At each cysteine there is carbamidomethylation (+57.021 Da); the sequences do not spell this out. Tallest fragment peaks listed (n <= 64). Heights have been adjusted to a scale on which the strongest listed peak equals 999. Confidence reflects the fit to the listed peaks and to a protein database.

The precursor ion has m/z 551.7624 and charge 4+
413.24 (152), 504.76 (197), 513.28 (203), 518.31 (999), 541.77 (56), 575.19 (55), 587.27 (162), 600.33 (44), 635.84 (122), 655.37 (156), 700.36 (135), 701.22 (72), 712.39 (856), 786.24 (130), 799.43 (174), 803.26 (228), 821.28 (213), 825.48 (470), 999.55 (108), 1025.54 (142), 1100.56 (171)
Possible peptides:
1. AGSM[+15.9949]DNGDGIAVGW[+31.9898]LGHPVFR - 40%
2. another sequence or form - 60%
Observed mass: 2203.020 Da
Annotation: 518.31 y4 | 712.39 y6 | 825.48 y7 | 803.26 b9-H2O | 821.28 b9 | 1100.56 y9 | 655.37 y5 | 413.24 y7 2+ | 635.84 y11 2+ | 600.33 y10 2+

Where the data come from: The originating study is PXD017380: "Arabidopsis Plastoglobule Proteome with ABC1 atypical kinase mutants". Species: Arabidopsis thaliana. Proteins were proteolysed with trypsin. Note that the instrument was Q Exactive.